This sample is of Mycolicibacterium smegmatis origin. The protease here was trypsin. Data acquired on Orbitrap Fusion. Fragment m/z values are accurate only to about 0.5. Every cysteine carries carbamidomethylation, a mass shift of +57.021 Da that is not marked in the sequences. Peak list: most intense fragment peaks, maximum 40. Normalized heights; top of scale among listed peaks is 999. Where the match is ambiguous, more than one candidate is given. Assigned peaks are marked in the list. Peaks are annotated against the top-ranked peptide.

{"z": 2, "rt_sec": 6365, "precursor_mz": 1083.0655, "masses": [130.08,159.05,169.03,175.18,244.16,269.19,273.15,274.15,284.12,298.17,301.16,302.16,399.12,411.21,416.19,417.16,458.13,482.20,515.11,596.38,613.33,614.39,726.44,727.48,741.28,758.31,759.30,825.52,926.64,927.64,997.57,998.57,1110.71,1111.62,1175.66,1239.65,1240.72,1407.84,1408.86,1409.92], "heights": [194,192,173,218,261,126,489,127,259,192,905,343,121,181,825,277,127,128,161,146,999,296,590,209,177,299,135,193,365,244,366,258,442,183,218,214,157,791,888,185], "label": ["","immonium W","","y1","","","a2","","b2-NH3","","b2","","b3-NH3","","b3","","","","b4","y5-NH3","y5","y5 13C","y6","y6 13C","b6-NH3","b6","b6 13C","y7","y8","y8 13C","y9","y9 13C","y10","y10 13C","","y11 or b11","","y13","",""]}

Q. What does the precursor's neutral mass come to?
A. The neutral mass is 2164.116 Da, from (m/z − 1.00728) × 2.

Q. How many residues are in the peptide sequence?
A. Residue count: 19.

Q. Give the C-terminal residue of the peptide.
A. Arginine [R].

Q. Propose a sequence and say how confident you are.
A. NWDVNEPAELATVLPVLER
Reliability: 99%
Not ruled out: none close

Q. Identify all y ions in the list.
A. y1, y5, y6, y7, y8, y9, y10 and y13.

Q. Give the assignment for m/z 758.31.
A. Peak m/z 758.31 -> b6: the first 6 residues (NWDVNE), charge 1+.

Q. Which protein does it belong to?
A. Catalase-peroxidase 2 (katG2, A0QXX7), residues 512 to 530.